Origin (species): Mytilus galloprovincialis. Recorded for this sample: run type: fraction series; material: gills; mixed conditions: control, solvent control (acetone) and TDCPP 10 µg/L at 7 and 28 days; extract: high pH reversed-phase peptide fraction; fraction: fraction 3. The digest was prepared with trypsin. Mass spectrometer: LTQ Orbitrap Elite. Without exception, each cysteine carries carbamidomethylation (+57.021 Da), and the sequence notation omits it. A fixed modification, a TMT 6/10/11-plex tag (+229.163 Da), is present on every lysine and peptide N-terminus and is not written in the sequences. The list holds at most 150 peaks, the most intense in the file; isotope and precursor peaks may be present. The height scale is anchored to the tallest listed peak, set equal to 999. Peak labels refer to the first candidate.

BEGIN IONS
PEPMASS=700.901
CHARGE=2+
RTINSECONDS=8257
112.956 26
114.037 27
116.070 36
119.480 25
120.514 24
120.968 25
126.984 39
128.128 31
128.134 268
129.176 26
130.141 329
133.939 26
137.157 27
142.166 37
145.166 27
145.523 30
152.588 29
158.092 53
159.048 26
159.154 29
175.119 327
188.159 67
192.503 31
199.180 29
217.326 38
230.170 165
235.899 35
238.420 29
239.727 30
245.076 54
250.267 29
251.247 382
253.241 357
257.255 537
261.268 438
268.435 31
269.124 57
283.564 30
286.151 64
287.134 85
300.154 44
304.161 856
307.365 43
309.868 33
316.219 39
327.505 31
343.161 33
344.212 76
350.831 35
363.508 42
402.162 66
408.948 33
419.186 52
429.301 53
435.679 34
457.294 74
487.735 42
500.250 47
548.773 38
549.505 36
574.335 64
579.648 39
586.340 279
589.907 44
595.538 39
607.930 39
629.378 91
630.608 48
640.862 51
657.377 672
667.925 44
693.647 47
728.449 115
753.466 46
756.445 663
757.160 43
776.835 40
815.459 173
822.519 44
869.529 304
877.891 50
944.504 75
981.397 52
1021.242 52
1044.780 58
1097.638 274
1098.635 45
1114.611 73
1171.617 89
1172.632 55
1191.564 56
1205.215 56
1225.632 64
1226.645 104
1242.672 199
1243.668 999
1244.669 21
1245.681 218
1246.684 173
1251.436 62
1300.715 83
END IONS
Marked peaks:
175.119  y1
304.161  y2
419.186  y3
815.459  y7
944.504  y8
1114.611  y10
344.212  b2
457.294  b3
586.340  b4
657.377  b5
756.445  b6
869.529  b7
1097.638  b9
158.092  y1-NH3
286.151  y2-H2O
287.134  y2-NH3
402.162  y3-NH3
316.219  a2
429.301  a3
629.378  a5
728.449  a6
245.076  int(DE)
300.154  int(GLE)
230.170  intact tag
128.128  reporter
128.134  reporter
130.141  reporter
1098.635  b9 isotope
Match: GGLEAVLIDER
Estimated probability: 99%
PTMs: only the fixed ones
Chemical formula: C58[13C]4H106N15[15N]O20
Explained intensity: 47%
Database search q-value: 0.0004
Observed mass: 1399.787 Da